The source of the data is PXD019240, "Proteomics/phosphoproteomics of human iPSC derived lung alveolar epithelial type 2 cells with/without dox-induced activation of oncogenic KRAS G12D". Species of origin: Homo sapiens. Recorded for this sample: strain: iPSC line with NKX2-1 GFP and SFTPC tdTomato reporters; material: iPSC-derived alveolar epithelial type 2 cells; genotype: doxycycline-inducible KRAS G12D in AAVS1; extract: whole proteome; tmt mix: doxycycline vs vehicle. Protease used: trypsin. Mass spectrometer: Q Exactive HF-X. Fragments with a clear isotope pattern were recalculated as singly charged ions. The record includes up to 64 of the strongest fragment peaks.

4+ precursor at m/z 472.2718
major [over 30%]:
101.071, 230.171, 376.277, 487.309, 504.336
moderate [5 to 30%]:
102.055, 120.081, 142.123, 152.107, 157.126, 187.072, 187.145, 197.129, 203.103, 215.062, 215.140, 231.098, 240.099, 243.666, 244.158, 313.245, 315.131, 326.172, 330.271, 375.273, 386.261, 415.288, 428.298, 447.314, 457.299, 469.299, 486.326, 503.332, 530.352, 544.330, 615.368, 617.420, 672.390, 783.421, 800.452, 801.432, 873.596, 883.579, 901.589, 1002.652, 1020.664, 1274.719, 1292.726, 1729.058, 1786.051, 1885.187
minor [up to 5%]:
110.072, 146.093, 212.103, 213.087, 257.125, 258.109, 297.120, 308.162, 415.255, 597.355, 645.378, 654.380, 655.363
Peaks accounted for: cleaved tag at 230.171; y1 at 376.277; b2 at 487.309; y2 at 447.314; immonium F at 120.081; b4-H2O at 883.579; a1 at 102.055; b4 at 901.589; b2-H2O at 469.299; b7 at 1292.726; b3 at 544.330; y3-CH4SO at 530.352; a4 at 873.596; b2^2 at 244.158; b7-H2O at 1274.719; y4-CH4SO at 645.378
Peptide: EK(tmt)GK(tmt)FEDM(ox)AK(tmt)
Estimated probability: 99%
Modified residues: a TMT 6/10/11-plex tag on K2, a TMT 6/10/11-plex tag on K4, oxidation on M8 and a TMT 6/10/11-plex tag on K10; Molecular formula: C75[13C]12H143N16[15N]3O24S; Share of listed intensity explained: 42%; Measured neutral mass: 1885.058 Da; Order not shown by the fragments: E1-K2, F5-D7